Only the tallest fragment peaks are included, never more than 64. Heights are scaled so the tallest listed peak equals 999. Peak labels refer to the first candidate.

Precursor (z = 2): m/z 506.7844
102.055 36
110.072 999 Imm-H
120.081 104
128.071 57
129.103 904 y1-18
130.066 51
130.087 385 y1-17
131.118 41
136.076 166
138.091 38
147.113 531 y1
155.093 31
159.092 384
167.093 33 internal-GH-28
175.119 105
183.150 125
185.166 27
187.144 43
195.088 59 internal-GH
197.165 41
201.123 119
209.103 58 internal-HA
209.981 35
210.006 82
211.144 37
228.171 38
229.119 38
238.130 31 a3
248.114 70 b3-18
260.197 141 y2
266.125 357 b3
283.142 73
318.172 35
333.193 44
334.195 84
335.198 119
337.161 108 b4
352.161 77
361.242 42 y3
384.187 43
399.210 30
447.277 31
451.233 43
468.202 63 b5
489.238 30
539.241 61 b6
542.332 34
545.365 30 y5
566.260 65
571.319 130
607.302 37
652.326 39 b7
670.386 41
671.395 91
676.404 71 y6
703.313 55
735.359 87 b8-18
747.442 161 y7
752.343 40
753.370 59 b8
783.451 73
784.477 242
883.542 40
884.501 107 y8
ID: AGHAMALTIK
Match confidence: 99%
Alternative assignments: nothing close
Modifications: none | Theoretical neutral mass: 1011.5535 Da | Intensity explained: 59% | Bonds covered: 8 of 9 | Protein: Riboflavin synthase (ribE, P16440) | Residues: 18-27 | Precursor neutral mass: 1011.554 Da

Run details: Taxon: Bacillus subtilis subsp. subtilis str. 168. Protease: trypsin. Measurements were performed with Q Exactive as the instrument.